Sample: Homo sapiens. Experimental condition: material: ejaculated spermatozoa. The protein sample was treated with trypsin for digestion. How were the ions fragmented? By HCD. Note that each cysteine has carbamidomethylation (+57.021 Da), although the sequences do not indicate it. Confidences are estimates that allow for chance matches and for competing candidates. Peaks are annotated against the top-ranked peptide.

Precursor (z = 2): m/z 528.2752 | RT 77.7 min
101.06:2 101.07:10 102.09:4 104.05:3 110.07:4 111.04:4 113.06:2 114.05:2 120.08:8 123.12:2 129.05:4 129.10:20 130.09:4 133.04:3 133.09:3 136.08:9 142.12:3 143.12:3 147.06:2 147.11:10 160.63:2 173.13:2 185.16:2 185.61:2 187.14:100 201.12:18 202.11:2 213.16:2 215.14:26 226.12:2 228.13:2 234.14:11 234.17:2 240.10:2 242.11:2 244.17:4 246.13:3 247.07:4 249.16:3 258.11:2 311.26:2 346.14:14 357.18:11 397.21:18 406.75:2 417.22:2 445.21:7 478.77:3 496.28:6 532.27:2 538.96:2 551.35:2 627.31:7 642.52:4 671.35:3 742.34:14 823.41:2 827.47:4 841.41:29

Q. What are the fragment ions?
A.
m/z 104.05: imm(M)
m/z 129.10: y(1)-H2O
m/z 130.09: y(1)-NH3
m/z 136.08: imm(Y)
m/z 147.11: y(1)
m/z 185.16: IV-CO internal
m/z 187.14: a(2)
m/z 213.16: IV internal
m/z 215.14: b(2)
m/z 234.14: y(2)
m/z 247.07: DM internal
m/z 346.14: VDM internal
m/z 397.21: y(3)
m/z 445.21: VDMV internal
m/z 496.28: y(4)
m/z 627.31: y(5)
m/z 742.34: y(6)
m/z 823.41: y(7)-H2O
m/z 841.41: y(7)

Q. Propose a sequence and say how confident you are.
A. TIVDMVYSK
Estimated confidence: confident

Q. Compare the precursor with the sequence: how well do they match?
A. Calc. m/z 528.2757, error -1.0 ppm.

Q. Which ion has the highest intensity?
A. The signal at m/z 187.14 corresponds to a(2), namely the first 2 residues (TI), charge 1+, minus CO.

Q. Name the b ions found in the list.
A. b2.

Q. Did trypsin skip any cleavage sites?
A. None present.